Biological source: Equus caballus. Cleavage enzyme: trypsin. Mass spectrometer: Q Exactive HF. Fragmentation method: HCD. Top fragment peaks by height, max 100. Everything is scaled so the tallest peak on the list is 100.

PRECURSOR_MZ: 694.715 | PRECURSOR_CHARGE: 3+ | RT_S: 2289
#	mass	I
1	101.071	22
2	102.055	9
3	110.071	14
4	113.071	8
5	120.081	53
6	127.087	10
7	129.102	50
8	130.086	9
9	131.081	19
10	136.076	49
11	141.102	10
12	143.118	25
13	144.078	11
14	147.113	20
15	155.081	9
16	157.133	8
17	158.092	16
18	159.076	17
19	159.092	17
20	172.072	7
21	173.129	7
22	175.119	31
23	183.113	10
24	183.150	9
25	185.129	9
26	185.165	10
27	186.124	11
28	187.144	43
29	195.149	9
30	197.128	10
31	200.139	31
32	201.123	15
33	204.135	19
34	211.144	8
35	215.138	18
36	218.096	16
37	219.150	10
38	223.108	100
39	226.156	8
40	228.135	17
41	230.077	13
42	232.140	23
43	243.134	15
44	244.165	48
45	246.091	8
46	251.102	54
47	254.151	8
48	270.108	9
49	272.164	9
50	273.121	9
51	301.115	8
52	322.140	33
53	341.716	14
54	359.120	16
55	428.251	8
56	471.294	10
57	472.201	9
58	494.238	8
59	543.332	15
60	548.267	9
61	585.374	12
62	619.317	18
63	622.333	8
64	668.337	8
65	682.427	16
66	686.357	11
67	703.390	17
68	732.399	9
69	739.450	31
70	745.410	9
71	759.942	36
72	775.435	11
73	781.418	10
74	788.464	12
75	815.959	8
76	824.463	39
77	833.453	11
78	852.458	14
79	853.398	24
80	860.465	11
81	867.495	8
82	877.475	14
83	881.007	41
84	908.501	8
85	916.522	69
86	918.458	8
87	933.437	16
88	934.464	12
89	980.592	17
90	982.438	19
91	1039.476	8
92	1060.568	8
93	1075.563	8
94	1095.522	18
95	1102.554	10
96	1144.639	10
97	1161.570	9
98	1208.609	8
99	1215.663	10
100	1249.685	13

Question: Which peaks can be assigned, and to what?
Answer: 223.108 a2, 916.522 y17^2+, 251.102 b2, 136.076 immonium Y, 881.007 y16^2+, 824.463 y15^2+, 759.942 y14^2+, 322.140 b3, 175.119 y1, 739.450 y7, 101.071 immonium Q, 980.592 y9, 682.427 y6, 158.092 y1-NH3, 341.716 y6^2+, 1249.685 y12, 585.374 y5, 833.453 b7, 471.294 y4-NH3, 1102.554 b10, 270.108 PGD internal, 102.055 immonium E, 815.959 y15-NH3^2+, 867.495 y8

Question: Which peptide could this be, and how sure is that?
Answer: SYALELRPGDLQGPPIISR - 0.99

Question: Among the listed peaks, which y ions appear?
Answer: y1, y5, y6, y7, y8, y9, y12, y14, y15, y16 and y17.

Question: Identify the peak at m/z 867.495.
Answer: The ion y8 accounts for m/z 867.495: the last 8 residues (QGPPIISR), charge 1+.

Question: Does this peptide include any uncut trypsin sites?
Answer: No missed cleavages.